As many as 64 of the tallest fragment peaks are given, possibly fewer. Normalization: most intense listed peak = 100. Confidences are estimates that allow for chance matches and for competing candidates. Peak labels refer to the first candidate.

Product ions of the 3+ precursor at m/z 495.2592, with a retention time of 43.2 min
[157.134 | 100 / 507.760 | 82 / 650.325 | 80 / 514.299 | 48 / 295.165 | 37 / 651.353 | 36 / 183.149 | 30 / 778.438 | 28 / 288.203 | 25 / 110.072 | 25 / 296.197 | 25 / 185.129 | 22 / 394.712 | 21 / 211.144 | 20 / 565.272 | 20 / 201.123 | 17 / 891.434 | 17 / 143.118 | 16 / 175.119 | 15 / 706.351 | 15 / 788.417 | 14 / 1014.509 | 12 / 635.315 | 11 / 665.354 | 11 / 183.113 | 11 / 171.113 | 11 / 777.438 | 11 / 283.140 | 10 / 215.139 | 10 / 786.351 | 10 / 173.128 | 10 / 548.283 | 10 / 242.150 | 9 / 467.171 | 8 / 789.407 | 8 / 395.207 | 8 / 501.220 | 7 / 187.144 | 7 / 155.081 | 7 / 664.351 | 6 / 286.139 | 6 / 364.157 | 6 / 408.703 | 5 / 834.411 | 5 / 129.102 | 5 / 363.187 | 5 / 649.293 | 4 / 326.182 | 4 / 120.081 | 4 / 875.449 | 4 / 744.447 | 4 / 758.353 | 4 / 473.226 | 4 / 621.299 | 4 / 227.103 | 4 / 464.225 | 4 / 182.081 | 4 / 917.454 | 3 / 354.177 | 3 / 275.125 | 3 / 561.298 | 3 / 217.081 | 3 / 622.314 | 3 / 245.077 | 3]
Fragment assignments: 175.12 (y1 +R), 288.20 (y2 +L), 514.30 (y4 +PE), 651.35 (y5 +H), 326.18 (y5 2+), 788.42 (y6 +H), 394.71 (y6 2+), 917.45 (y7 +E), 1014.51 (y8 +P), 507.76 (y8 2+), 565.27 (y9 2+ +D), 650.33 (y11 2+ +GL), 185.13 (b2 +AI), 242.15 (b3 +G), 157.13 (a2), 143.12 (int(IG-CO)), 171.11 (int(IG)), 227.10 (int(PE)), 275.13 (int(HH)), 286.14 (int(GLD)), 501.22 (int(PEHH)), 110.07 (H immonium)
Putative peptide: AIGLDPEHHPELR, 0.99
PTMs: none; Elemental formula: C65H102N20O20; Calculated mass: 1482.7579 Da; Matched intensity: 58%; Bond coverage: 10 of 12; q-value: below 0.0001; Precursor neutral mass: 1482.756 Da

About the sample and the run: Taxon: Methylocystis hydrogenophila. Sample conditions: strain: SC2; material: cells. Protein cleavage by trypsin. Acquisition instrument: Q Exactive.